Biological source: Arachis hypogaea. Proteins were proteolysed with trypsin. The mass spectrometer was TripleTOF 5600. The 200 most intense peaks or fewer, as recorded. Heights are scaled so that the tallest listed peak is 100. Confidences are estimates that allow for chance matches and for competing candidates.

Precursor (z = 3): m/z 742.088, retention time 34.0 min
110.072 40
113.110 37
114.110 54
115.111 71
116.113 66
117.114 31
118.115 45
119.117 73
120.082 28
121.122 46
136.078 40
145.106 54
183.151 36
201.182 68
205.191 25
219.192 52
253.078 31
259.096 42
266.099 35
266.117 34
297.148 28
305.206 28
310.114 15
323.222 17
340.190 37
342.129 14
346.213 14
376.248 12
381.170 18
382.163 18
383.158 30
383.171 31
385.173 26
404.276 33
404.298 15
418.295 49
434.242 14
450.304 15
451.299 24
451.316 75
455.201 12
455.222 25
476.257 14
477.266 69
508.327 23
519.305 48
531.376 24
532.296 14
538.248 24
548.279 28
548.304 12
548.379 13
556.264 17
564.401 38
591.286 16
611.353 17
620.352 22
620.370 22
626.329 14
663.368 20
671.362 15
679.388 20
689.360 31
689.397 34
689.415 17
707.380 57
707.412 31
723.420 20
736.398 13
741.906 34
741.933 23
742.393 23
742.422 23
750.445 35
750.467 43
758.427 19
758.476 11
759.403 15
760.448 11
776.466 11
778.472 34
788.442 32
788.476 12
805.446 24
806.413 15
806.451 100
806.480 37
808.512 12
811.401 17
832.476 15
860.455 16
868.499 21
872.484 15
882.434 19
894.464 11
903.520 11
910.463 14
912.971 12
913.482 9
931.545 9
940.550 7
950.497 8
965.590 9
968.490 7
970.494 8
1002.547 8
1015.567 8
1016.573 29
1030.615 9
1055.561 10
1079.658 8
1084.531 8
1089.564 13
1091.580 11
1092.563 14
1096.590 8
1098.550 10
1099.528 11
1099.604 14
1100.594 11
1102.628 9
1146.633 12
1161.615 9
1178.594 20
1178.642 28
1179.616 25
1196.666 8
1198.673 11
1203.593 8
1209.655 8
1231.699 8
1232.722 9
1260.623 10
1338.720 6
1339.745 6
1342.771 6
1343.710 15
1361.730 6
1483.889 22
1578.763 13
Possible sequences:
1. [iTRAQ8plex]-VDTSVPIEDTIGELK[iTRAQ8plex]: 0.99
Modified residues: an iTRAQ 8-plex tag on the N-terminus and an iTRAQ 8-plex tag on K15
Molecular formula: C84[13C]14H166N22[15N]2O33
Share of listed intensity explained: 31%
Bonds covered: 10 of 14
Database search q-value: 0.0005
Measured neutral mass: 2223.242 Da
Stretches of unproven order: E8-I11, G12-E13
Explained peaks:
mz,ion
113.110,reporter
114.110,reporter
115.111,reporter
116.113,reporter
117.114,reporter
118.115,reporter
119.117,reporter
121.122,reporter
404.276,b1
451.316,y1
519.305,b2
564.401,y2
620.352,b3
679.388,a4
689.360,b4-H2O
707.380,b4
736.398,p-NH3^3
750.445,y11-H2O^2
750.467,y4
788.442,b5-H2O
806.451,b5
903.520,b6
1016.573,b7
1343.710,b10-H2O